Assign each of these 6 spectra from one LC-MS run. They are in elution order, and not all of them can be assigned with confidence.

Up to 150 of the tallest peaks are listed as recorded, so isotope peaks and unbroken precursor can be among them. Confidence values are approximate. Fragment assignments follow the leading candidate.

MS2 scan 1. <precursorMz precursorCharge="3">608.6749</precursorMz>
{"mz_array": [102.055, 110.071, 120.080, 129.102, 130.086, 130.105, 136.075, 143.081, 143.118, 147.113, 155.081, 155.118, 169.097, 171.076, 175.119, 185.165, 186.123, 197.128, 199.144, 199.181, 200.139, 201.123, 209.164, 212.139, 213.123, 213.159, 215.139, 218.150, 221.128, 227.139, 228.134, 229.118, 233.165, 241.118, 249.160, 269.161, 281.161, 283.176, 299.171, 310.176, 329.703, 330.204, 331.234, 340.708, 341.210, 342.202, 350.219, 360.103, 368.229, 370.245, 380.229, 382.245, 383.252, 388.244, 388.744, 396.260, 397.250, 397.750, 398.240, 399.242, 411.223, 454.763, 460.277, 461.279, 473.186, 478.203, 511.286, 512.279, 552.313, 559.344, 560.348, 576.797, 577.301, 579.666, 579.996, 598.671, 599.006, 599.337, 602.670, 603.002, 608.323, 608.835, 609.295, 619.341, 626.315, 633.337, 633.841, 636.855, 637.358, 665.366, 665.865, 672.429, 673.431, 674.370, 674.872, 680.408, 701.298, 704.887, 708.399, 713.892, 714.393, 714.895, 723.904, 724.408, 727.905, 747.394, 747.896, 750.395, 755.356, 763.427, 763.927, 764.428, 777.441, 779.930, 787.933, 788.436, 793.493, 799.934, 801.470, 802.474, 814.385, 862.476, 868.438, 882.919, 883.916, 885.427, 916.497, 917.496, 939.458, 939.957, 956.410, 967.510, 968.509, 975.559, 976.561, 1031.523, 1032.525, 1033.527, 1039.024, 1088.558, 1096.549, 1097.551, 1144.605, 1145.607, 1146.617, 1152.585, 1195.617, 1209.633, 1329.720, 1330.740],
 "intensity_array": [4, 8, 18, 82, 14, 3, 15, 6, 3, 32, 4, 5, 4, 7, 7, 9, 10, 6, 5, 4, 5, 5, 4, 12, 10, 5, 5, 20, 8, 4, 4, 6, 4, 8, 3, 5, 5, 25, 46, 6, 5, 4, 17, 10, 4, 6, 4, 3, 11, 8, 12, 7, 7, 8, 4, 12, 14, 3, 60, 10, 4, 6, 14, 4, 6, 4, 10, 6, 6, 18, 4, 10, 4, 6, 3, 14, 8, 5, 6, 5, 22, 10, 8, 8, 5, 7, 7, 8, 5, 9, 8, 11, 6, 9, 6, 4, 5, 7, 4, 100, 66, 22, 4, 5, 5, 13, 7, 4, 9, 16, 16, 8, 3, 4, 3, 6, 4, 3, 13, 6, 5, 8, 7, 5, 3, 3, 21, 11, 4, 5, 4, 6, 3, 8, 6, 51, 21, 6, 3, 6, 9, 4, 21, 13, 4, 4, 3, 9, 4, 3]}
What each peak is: 147.113: y1 | 218.150: y2 | 331.234: y3 | 460.277: y4 | 559.344: y5 | 672.429: y6 | 801.470: y7 | 916.497: y8 | 1031.523: y9 | 1144.605: y10 | 636.855: y11^2 | 1329.720: y12 | 665.366: y12^2 | 713.892: y13^2 | 763.427: y14^2 | 171.076: b2 | 299.171: b3 | 398.240: b4 | 552.313: b6 | 680.408: b7 | 340.708: b7^2 | 793.493: b8 | 397.250: b8^2 | 454.763: b9^2 | 512.279: b10^2 | 1152.585: b11 | 576.797: b11^2 | 633.337: b12^2 | 747.394: b14^2 | 129.102: y1-18 | 130.086: y1-17 | 200.139: y2-18 | 201.123: y2-17 | 704.887: y13-18^2 | 281.161: b3-18 | 380.229: b4-18 | 388.244: b8-18^2 | 143.081: a2 | 370.245: a4 | 602.670: p-18^3 | 155.081: PG internal | 185.165: IV-28 internal | 186.123: GK internal | 197.128: VP internal | 213.159: IV internal | 229.118: ID internal | 283.176: PGK internal | 342.202: EIV internal | 360.103: DDE internal | 382.245: GKVP internal | 396.260: PGKI internal | 473.186: IDDE internal | 511.286: PGKID internal | 626.315: PGKIDD internal | 102.055: E immonium | 130.105: y1-18 13C | 341.210: b7^2 13C | 388.744: b8-18^2 13C | 397.750: b8^2 13C | 399.242: b4 13C | 461.279: y4 13C | 560.348: y5 13C | 577.301: b11^2 13C | 603.002: p-18^3 13C | 633.841: b12^2 13C | 637.358: y11^2 13C | 665.865: y12^2 13C | 673.431: y6 13C | 714.393: y13^2 13C | 714.895: y13^2 13C2 | 747.896: b14^2 13C | 763.927: y14^2 13C | 764.428: y14^2 13C2 | 802.474: y7 13C | 917.496: y8 13C | 1032.525: y9 13C | 1033.527: y9 13C2 | 1145.607: y10 13C | 1146.617: y10 13C2
Top hit: (+26)-SGKVPGKIDDEIVELAK - 0.80

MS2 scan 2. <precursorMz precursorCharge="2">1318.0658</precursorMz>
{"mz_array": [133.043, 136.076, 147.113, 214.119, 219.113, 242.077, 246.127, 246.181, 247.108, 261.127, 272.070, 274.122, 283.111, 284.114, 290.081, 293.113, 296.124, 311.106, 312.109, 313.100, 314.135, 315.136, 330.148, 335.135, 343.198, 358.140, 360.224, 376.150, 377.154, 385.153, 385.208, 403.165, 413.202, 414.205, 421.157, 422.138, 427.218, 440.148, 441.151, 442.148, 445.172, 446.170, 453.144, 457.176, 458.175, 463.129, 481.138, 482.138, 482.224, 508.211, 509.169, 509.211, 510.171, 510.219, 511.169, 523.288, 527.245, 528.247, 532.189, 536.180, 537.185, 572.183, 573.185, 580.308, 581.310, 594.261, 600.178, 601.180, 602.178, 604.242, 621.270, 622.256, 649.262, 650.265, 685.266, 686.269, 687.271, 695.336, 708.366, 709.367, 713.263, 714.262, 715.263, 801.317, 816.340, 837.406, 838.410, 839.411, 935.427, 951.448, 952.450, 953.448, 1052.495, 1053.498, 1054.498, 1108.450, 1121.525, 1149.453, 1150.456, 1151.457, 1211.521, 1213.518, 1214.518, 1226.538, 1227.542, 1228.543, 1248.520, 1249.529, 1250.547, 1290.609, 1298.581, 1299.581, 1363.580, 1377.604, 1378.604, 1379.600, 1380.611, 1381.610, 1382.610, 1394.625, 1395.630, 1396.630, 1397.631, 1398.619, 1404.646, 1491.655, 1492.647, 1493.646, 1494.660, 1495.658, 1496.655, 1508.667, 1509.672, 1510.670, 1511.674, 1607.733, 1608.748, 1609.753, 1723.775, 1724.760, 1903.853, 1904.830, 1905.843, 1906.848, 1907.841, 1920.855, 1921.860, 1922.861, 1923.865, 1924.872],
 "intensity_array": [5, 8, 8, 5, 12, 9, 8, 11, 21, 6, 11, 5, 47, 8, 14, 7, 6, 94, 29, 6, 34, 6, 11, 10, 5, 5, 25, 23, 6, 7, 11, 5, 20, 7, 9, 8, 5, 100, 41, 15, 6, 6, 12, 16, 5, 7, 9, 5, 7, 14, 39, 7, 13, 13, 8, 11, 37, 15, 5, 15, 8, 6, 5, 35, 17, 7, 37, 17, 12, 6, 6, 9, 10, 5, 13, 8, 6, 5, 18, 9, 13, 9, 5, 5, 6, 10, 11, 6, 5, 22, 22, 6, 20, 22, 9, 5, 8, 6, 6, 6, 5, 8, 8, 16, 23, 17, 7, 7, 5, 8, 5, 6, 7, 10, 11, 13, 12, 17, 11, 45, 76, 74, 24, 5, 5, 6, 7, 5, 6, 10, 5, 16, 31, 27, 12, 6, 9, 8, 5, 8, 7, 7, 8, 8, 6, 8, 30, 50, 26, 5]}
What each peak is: 147.113: y1 | 246.181: y2 | 360.224: y3 | 523.288: y4 | 580.308: y5 | 708.366: y6 | 837.406: y7 | 951.448: y8 | 1052.495: y9 | 1724.760: y15 | 1922.861: y17 | 311.106: b2 | 440.148: b3 | 600.178: b4 | 713.263: b5 | 343.198: y3-17 | 1378.604: y12-18 | 1379.600: y12-17 | 1492.647: y13-18 | 1904.830: y17-18 | 247.108: b2-64 | 376.150: b3-64 | 422.138: b3-18 | 536.180: b4-64 | 649.262: b5-64 | 283.111: a2 | 572.183: a4 | 685.266: a5 | 296.124: PTD-18 internal | 314.135: PTD internal | 335.135: GYN internal | 385.153: EC(cam)L-18 internal | 403.165: EC(cam)L internal | 413.202: PTDV internal | 427.218: LPTD internal | 446.170: P(ox)AC(cam)T internal | 453.144: YEC(cam) internal | 527.245: PTDVN internal | 133.043: C(cam) immonium | 136.076: Y immonium | 284.114: a2 13C | 312.109: b2 13C | 315.136: PTD internal 13C | 377.154: b3-64 13C | 414.205: PTDV internal 13C | 441.151: b3 13C | 528.247: PTDVN internal 13C | 537.185: b4-64 13C | 581.310: y5 13C | 601.180: b4 13C | 602.178: b4 13C2 | 650.265: b5-64 13C | 686.269: a5 13C | 687.271: a5 13C2 | 709.367: y6 13C | 714.262: b5 13C | 715.263: b5 13C2 | 952.450: y8 13C | 953.448: y8 13C2 | 1053.498: y9 13C | 1054.498: y9 13C2 | 1380.611: y12-17 13C | 1381.610: y12-17 13C2 | 1382.610: y12-17 13C3 | 1493.646: y13-18 13C | 1494.660: y13-18 13C2 | 1495.658: y13-18 13C3 | 1905.843: y17-18 13C | 1906.848: y17-18 13C2 | 1907.841: y17-18 13C3 | 1923.865: y17 13C | 1924.872: y17 13C2
Top hit: M(ox)YEC(cam)LPTDVNP(ox)AC(cam)TNEQGYNVK - 0.35

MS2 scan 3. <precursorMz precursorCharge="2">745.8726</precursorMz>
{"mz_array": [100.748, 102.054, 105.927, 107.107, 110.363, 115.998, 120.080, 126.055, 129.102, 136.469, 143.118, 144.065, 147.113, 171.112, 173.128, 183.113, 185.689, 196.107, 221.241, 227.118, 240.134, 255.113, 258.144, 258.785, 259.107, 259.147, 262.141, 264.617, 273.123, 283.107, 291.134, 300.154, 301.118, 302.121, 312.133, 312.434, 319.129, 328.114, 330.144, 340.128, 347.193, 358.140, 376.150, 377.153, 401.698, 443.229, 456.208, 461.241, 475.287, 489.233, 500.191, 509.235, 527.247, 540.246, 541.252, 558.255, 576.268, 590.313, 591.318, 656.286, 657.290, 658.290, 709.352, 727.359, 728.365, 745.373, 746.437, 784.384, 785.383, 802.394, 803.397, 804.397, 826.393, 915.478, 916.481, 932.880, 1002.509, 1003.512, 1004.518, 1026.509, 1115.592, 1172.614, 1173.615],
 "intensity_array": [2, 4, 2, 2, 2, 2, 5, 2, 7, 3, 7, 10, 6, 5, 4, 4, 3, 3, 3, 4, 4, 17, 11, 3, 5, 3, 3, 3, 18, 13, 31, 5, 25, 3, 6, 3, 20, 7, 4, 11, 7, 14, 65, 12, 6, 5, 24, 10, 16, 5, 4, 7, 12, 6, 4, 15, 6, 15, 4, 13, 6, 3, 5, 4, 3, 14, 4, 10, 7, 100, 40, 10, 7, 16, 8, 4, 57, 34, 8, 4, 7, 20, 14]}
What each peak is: 147.113: y1 | 347.193: y3 | 475.287: y4 | 590.313: y5 | 802.394: y7 | 401.698: y7^2 | 915.478: y8 | 1002.509: y9 | 1115.592: y10 | 1172.614: y11 | 319.129: b2 | 376.150: b3 | 489.233: b4 | 576.268: b5 | 129.102: y1-18 | 258.144: y2-18 | 784.384: y7-18 | 301.118: b2-18 | 358.140: b3-18 | 558.255: b5-18 | 144.065: a1 | 291.134: a2 | 461.241: a4 | 143.118: GI-28 internal | 171.112: GI internal | 328.114: PDD internal | 456.208: PDDK internal | 527.247: PDDKA internal | 656.286: PDDKAE internal | 102.054: E immonium | 120.080: F immonium | 259.147: y2-18 13C | 302.121: b2-18 13C | 377.153: b3 13C | 591.318: y5 13C | 657.290: PDDKAE internal 13C | 658.290: PDDKAE internal 13C2 | 785.383: y7-18 13C | 803.397: y7 13C | 804.397: y7 13C2 | 916.481: y8 13C | 1003.512: y9 13C | 1004.518: y9 13C2 | 1173.615: y11 13C
Top hit: (ac)-EFGISIPDDKAEK - 0.85
PTMs: acetylation on the N-terminus
Molecular formula: C66H103N15O24
Error: +0.4 ppm
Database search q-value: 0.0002
Source protein: Acyl carrier protein (acpP, A0A0H5AYS5)
Taxon: Prevotella intermedia

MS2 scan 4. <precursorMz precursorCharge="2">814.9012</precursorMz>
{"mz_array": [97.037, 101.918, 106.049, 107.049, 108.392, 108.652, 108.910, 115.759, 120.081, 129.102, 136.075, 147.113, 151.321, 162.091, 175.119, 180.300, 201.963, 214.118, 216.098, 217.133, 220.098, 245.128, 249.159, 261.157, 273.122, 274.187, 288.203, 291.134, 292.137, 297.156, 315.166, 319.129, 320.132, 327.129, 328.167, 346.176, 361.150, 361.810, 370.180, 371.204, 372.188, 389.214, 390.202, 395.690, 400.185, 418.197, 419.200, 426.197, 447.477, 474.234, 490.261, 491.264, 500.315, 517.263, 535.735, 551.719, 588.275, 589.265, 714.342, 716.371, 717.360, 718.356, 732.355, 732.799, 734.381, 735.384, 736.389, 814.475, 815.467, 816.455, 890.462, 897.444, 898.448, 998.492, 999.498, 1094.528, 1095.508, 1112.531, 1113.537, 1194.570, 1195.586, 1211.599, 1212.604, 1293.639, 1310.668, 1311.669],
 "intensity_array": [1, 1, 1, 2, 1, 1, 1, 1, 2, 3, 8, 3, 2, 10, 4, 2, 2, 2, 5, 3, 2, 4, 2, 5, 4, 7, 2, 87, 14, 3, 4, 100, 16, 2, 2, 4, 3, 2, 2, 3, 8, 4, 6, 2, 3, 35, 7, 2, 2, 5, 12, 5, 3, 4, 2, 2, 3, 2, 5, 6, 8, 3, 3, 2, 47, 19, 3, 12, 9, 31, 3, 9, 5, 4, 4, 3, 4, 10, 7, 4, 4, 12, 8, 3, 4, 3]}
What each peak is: 147.113: y1 | 261.157: y2 | 389.214: y3 | 490.261: y4 | 734.381: y6 | 897.444: y7 | 998.492: y8 | 1112.531: y9 | 1211.599: y10 | 1310.668: y11 | 319.129: b2 | 418.197: b3 | 517.263: b4 | 732.355: b6 | 129.102: y1-18 | 371.204: y3-18 | 372.188: y3-17 | 716.371: y6-18 | 717.360: y6-17 | 1094.528: y9-18 | 1095.508: y9-17 | 1194.570: y10-17 | 1293.639: y11-17 | 400.185: b3-18 | 714.342: b6-18 | 291.134: a2 | 390.202: a3 | 214.118: VN internal | 216.098: NT internal | 217.133: PF-28 internal | 245.128: PF internal | 297.156: VNT-18 internal | 315.166: VNT internal | 328.167: PFT-18 internal | 346.176: PFT internal | 474.234: PFTQ internal | 588.275: PFTQN internal | 120.081: F immonium | 136.075: Y immonium | 292.137: a2 13C | 320.132: b2 13C | 419.200: b3 13C | 491.264: y4 13C | 718.356: y6-17 13C | 735.384: y6 13C | 736.389: y6 13C2 | 898.448: y7 13C | 999.498: y8 13C | 1113.537: y9 13C | 1212.604: y10 13C | 1311.669: y11 13C
Top hit: (+26)-EYVVNTYPFTQNK - 0.90
PTMs: an acetaldehyde adduct on the N-terminus
Error: -0.2 ppm
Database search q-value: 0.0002

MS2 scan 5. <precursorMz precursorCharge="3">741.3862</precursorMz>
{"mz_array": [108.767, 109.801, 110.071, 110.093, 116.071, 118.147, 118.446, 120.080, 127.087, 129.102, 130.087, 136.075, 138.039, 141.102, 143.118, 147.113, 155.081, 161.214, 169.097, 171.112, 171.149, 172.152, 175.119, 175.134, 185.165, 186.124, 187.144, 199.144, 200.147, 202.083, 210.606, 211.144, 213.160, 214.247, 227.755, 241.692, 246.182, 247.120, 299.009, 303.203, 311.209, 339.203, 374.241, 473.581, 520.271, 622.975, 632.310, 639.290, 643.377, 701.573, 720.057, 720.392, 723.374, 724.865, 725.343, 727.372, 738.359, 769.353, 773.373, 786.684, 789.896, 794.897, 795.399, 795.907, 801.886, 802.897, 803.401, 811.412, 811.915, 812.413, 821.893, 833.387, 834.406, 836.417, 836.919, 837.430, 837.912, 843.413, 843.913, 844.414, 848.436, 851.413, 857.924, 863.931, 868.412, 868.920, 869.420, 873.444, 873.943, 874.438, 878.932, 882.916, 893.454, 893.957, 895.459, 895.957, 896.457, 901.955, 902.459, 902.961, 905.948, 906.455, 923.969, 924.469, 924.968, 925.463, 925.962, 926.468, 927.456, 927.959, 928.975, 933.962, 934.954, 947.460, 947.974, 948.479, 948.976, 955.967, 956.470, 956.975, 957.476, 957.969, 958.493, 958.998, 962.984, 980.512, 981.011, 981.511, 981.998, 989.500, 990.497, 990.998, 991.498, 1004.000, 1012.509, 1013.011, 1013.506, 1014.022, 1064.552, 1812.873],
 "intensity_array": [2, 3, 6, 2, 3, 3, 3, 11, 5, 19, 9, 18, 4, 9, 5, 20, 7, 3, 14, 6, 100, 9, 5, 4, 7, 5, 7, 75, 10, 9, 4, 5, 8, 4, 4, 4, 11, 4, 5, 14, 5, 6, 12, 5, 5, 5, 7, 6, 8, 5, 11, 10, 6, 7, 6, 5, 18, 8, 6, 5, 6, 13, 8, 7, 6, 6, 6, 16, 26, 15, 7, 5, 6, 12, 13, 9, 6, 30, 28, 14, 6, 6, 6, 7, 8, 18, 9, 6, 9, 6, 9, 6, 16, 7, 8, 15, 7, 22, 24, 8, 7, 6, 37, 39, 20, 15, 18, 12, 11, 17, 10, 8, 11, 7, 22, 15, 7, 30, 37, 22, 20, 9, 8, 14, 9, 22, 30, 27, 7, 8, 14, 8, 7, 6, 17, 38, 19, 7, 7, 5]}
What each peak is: 147.113: y1 | 246.182: y2 | 303.203: y3 | 374.241: y4 | 843.413: y15^2 | 878.932: y16^2 | 927.456: y17^2 | 955.967: y18^2 | 1012.509: y19^2 | 199.144: b2 | 129.102: y1-18 | 130.087: y1-17 | 811.412: y15-64^2 | 834.406: y15-18^2 | 895.459: y17-64^2 | 923.969: y18-64^2 | 947.460: y18-17^2 | 980.512: y19-64^2 | 1004.000: y19-17^2 | 171.149: a2 | 720.057: p-64^3 | 339.203: IGPA internal | 136.075: Y immonium | 172.152: a2 13C | 200.147: b2 13C | 720.392: p-64^3 13C | 811.915: y15-64^2 13C | 812.413: y15-64^2 13C2 | 843.913: y15^2 13C | 844.414: y15^2 13C2 | 895.957: y17-64^2 13C | 896.457: y17-64^2 13C2 | 924.469: y18-64^2 13C | 924.968: y18-64^2 13C2 | 925.463: y18-64^2 13C3 | 927.959: y17^2 13C | 956.470: y18^2 13C | 956.975: y18^2 13C2 | 957.476: y18^2 13C3 | 981.011: y19-64^2 13C | 981.511: y19-64^2 13C2 | 1013.011: y19^2 13C | 1013.506: y19^2 13C2
Top hit: VVIGPAPAPITEYELM(ox)IAGVK and a calcium ion in place of two protons (+37.947 Da), position not fixed by the fragments - 0.90

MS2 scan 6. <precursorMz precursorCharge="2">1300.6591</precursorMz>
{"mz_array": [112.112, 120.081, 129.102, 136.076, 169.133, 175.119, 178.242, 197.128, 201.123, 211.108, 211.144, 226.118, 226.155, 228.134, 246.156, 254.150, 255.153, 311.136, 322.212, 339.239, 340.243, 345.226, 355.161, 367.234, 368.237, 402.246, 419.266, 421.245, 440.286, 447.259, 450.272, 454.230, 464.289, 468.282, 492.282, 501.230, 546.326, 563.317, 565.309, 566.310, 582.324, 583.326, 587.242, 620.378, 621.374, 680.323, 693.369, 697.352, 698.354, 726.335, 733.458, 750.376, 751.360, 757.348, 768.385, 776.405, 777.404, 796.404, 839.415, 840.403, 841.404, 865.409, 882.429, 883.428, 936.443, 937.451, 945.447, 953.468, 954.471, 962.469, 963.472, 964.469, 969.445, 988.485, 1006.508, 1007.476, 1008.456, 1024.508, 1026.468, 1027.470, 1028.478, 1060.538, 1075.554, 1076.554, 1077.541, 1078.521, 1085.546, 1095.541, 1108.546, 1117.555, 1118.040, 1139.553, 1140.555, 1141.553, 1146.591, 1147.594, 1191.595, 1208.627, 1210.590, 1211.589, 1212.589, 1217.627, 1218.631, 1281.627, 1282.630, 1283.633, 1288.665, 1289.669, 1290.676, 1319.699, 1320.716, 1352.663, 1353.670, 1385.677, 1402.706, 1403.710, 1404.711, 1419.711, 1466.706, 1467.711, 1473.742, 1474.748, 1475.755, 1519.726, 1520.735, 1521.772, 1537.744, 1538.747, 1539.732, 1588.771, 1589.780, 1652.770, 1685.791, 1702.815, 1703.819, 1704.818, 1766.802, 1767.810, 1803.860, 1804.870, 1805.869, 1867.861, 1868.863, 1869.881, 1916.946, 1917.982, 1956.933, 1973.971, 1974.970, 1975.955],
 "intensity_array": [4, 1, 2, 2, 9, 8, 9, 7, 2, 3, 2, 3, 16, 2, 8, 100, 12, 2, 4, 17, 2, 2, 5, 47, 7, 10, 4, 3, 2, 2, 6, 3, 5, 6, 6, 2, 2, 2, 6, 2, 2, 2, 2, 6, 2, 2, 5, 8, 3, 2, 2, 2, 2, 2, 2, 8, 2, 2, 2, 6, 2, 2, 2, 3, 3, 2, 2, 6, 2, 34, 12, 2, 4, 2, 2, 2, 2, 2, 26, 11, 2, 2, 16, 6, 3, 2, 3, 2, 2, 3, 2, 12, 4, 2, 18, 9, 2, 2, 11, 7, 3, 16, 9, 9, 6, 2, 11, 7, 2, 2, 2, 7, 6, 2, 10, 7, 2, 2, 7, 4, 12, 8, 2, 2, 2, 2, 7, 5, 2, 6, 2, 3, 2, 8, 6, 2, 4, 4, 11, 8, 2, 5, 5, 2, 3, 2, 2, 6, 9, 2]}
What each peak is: 175.119: y1 | 246.156: y2 | 345.226: y3 | 402.246: y4 | 565.309: y5 | 693.369: y6 | 840.403: y7 | 969.445: y8 | 1026.468: y9 | 1139.553: y10 | 1210.590: y11 | 1281.627: y12 | 1352.663: y13 | 1466.706: y14 | 1537.744: y15 | 1652.770: y16 | 1766.802: y17 | 1867.861: y18 | 1117.555: y22^2 | 254.150: b2 | 367.234: b3 | 464.289: b4 | 620.378: b6 | 733.458: b7 | 1319.699: b13 | 776.405: y7-64 | 962.469: y9-64 | 1008.456: y9-18 | 1075.554: y10-64 | 1146.591: y11-64 | 1217.627: y12-64 | 1288.665: y13-64 | 1402.706: y14-64 | 1473.742: y15-64 | 1519.726: y15-18 | 1588.771: y16-64 | 1702.815: y17-64 | 1803.860: y18-64 | 1916.946: y19-64 | 1973.971: y20-64 | 1085.546: y22-64^2 | 1108.546: y22-18^2 | 447.259: b4-17 | 546.326: b5-17 | 112.112: a1 | 226.155: a2 | 339.239: a3 | 169.133: PV-28 internal | 197.128: PV internal | 211.144: IP internal | 228.134: NI internal | 468.282: PVGLT internal | 582.324: PVGLTN internal | 136.076: Y immonium | 255.153: b2 13C | 340.243: a3 13C | 368.237: b3 13C | 566.310: y5 13C | 777.404: y7-64 13C | 841.404: y7 13C | 963.472: y9-64 13C | 964.469: y9-64 13C2 | 1027.470: y9 13C | 1028.478: y9 13C2 | 1076.554: y10-64 13C | 1140.555: y10 13C | 1141.553: y10 13C2 | 1147.594: y11-64 13C | 1211.589: y11 13C | 1212.589: y11 13C2 | 1218.631: y12-64 13C | 1282.630: y12 13C | 1283.633: y12 13C2 | 1289.669: y13-64 13C | 1290.676: y13-64 13C2 | 1353.670: y13 13C | 1403.710: y14-64 13C | 1404.711: y14-64 13C2 | 1467.711: y14 13C | 1474.748: y15-64 13C | 1475.755: y15-64 13C2 | 1520.735: y15-18 13C | 1538.747: y15 13C | 1589.780: y16-64 13C | 1703.819: y17-64 13C | 1704.818: y17-64 13C2 | 1767.810: y17 13C | 1804.870: y18-64 13C | 1805.869: y18-64 13C2 | 1868.863: y18 13C | 1869.881: y18 13C2 | 1974.970: y20-64 13C
Top hit: (+26)-LNIPVGLTNDANAAAIGEM(ox)QYGVAR - 0.90
PTMs: an acetaldehyde adduct on the N-terminus and oxidation on M19
Error: -1.1 ppm
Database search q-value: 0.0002
Source protein: Glucokinase (CTM62_00210, A0A2D3L8G6)
Taxon: Prevotella intermedia

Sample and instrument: Source organism: Prevotella intermedia ATCC 25611 = DSM 20706. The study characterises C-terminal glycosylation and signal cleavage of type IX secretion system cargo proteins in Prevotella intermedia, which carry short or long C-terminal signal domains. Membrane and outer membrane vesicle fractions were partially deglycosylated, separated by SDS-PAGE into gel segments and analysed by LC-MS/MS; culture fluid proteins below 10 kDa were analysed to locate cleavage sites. Enzymatic digestion was performed using trypsin. Acquisition instrument: Orbitrap Fusion Lumos.